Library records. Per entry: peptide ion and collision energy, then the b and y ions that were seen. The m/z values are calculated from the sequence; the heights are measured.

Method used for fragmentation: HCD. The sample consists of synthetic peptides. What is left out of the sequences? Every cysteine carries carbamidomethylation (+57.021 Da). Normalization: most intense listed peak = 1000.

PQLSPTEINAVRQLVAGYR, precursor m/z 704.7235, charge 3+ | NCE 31
'175.1190' '20' y1; '226.1186' '500' b2; '339.2027' '140' b3; '426.2347' '80' b4; '466.2408' '10' y4
'623.8544' '20' y11 2+; '680.3964' '70' y12 2+; '744.9177' '30' y13 2+; '795.4415' '50' y14 2+; '843.9680' '750' y15 2+
'887.4839' '720' y16 2+; '887.9941' '690' b17 2+; '944.0260' '1000' y17 2+; '1008.0552' '170' y18 2+

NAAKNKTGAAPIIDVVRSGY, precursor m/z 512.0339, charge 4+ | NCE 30
'182.0812' '150' y1; '186.0873' '330' b2; '239.1026' '20' y2; '257.1244' '120' b3; '291.1557' '10' y5 2+
'326.1347' '30' y3; '340.6899' '50' y6 2+; '342.1893' '30' b11 3+; '385.2194' '20' b4; '454.7455' '30' y8 2+
'464.2540' '350' b10 2+; '482.2358' '320' y4; '511.2875' '20' y9 2+; '512.7803' '480' b11 2+; '554.3054' '20' y16 3+
'569.3224' '900' b12 2+; '574.0003' '30' b17 3+; '581.3042' '1000' y5; '595.3324' '10' y11 2+; '603.0110' '10' b18 3+
'622.0181' '30' b19 3+; '625.8644' '70' b13 2+; '627.3573' '30' b6; '644.3618' '10' y19 3+; '680.3726' '440' y6
'683.3779' '420' b14 2+; '795.3995' '980' y7; '856.4636' '20' b9; '908.4836' '90' y8; '927.5007' '80' b10

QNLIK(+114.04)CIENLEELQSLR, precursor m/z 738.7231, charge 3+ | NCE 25
'175.1190' '80' y1; '243.1088' '140' b2; '252.1505' '20' y4 2+; '288.2030' '50' y2; '308.6925' '20' y5 2+
'356.1928' '150' b3; '375.2350' '220' y3; '436.2263' '20' b6 2+; '437.7351' '30' y7 2+; '469.2769' '140' b4
'492.7684' '20' b7 2+; '494.2771' '50' y8 2+; '503.2936' '320' y4; '551.2986' '50' y9 2+; '557.2897' '40' b8 2+
'614.3112' '80' b9 2+; '615.8199' '30' y10 2+; '616.3777' '320' y5; '670.8532' '80' b10 2+; '672.3619' '20' y11 2+
'711.4148' '40' b5; '735.3745' '40' b11 2+; '745.4203' '600' y6; '752.3772' '80' y12 2+; '799.8958' '60' b12 2+
'856.4378' '90' b13 2+; '871.4454' '40' b6; '873.4462' '520' y13 2+; '874.4629' '1000' y7; '920.4671' '20' b14 2+
'929.9882' '270' y14 2+; '986.5302' '190' y15 2+; '987.5469' '290' y8; '1043.5516' '50' y16 2+; '1101.5898' '280' y9
'1113.5721' '30' b8; '1227.6150' '30' b9; '1230.6324' '160' y10; '1343.7166' '30' y11; '1503.7472' '30' y12

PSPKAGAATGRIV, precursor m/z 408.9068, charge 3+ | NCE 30
'118.0863' '90' y1; '185.0921' '300' b2; '273.1739' '80' y5 2+; '282.1448' '20' b3; '340.6899' '10' b8 2+
'387.2714' '20' y3; '408.2403' '20' y9 2+; '410.2398' '20' b4; '444.2929' '400' y4; '472.2878' '350' y10 2+
'520.8142' '1000' y11 2+; '538.2984' '20' b6; '545.3406' '520' y5; '609.3355' '70' b7; '616.3777' '280' y6
'680.3726' '40' b8; '687.4148' '60' y7; '744.4363' '350' y8; '815.4734' '810' y9; '943.5684' '50' y10

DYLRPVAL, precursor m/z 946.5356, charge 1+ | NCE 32
'203.1390' '20' y2; '279.0975' '220' b2; '302.2074' '10' y3; '392.1816' '80' b3; '399.2602' '310' y4
'548.2827' '660' b4; '555.3613' '50' y5; '668.4454' '30' y6; '744.4039' '40' b6; '815.4410' '90' b7
'831.5087' '1000' y7